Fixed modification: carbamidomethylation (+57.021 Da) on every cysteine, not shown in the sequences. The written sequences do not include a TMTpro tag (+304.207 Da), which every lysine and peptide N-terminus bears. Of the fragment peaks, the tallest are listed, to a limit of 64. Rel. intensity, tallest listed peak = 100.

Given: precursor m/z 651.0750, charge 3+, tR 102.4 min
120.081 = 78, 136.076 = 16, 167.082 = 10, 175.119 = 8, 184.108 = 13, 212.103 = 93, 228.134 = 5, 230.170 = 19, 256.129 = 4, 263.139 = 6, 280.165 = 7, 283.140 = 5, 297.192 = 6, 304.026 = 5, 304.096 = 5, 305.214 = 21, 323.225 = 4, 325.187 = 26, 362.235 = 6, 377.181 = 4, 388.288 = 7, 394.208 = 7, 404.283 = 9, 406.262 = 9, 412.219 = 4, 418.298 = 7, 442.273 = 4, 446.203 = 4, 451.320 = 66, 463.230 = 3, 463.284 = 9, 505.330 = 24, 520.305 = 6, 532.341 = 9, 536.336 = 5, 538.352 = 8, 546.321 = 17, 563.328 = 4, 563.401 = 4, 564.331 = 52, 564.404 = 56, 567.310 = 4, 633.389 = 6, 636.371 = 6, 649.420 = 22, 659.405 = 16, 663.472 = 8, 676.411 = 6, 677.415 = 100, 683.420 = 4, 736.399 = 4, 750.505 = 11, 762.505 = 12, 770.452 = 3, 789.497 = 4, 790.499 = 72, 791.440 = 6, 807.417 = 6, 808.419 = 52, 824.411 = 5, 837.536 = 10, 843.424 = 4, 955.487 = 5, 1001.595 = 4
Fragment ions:
* 677.415 = b4
* 212.103 = internal PN
* 790.499 = b5
* 451.320 = y1
* 564.404 = y2
* 564.331 = b3
* 325.187 = internal IPN
* 649.420 = a4
* 305.214 = intact tag
* 546.321 = b3-H2O
* 659.405 = b4-H2O
* 184.108 = internal PN-CO
* 762.505 = a5
* 750.505 = y4
* 837.536 = y5
* 463.284 = b2
* 663.472 = y3
* 362.235 = b1
* 536.336 = a3
* 228.134 = internal NL
* 412.219 = internal PNLS
* 1001.595 = b7
Putative peptide: GTTLIPNLSSVLK
Certainty: firm
Competing matches: none
Modified residues: only the fixed ones | Explained intensity: 61% | Cleavages seen: 11 of 12 | Measured neutral mass: 1950.203 Da

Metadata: Sample source (organism): Rattus norvegicus. Sample conditions: strain: Wistar (RjHan:WI), male; material: liver; fraction: 1. Proteolytic enzyme: trypsin. Acquisition: HCD on Q Exactive HF.